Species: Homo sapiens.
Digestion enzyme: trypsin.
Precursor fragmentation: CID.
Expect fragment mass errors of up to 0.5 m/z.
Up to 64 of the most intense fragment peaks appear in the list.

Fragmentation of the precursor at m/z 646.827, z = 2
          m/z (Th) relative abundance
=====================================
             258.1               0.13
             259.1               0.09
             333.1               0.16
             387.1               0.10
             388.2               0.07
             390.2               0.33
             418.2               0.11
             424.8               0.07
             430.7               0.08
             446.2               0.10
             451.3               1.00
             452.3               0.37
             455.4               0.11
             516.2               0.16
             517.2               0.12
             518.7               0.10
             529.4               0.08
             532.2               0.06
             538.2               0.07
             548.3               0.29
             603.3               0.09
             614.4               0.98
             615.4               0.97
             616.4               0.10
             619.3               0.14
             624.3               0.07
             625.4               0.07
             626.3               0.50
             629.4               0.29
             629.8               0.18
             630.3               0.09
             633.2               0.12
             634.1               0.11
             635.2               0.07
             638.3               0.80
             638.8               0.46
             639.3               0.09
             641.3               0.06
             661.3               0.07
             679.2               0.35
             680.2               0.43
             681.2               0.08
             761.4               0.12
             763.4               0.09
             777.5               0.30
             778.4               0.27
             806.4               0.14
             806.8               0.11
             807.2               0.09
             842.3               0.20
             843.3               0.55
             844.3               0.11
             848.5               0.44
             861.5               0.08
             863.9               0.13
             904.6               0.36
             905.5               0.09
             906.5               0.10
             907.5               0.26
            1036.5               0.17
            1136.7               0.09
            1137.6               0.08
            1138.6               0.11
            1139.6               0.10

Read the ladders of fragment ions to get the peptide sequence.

At charge 2+, a precursor m/z of 646.827 gives a neutral mass of 1291.639 Da.

The y-ion series, read from the C-terminus, with a start of 19.018 (water plus a proton):
y1 451.3: +432.3 = K(+304.21)
y2 614.4: +163.1 = Y
y3 777.5: +163.1 = Y
y4 906.5: +129.0 = E
The whole peptide (MH+) lies 386.1 above the last y ion, matching an unassigned stretch

Start at 1.007 (a proton) and follow the b series from the N-terminus:
b2 258.1: +257.1 = a gap consistent with A + W, or C(+57.02) + P, or E + Q, or R + T
b3 387.1: +129.0 = E
b4 516.2: +129.1 = E
b5 679.2: +163.0 = Y
b6 842.3: +163.1 = Y
From: last b ion; to: whole peptide (MH+ - H2O); difference: 432.3 = K(+304.21)

Result: {257.1}EEYYK(+304.21), incomplete where a mass is shown.

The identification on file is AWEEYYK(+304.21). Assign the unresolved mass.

The gap of 257.1 is AW, calculated 257.116.
Peptide mass: 1291.641 Da (calculated).

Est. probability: 0.98
Fragment ions: y1 at 451.3 | y2 at 614.4 | y3 at 777.5 | y4 at 906.5 | b2 at 258.1 | b3 at 387.1 | b4 at 516.2 | b5 at 679.2 | b6 at 842.3 | b5-H2O at 661.3 | y1 isotope at 452.3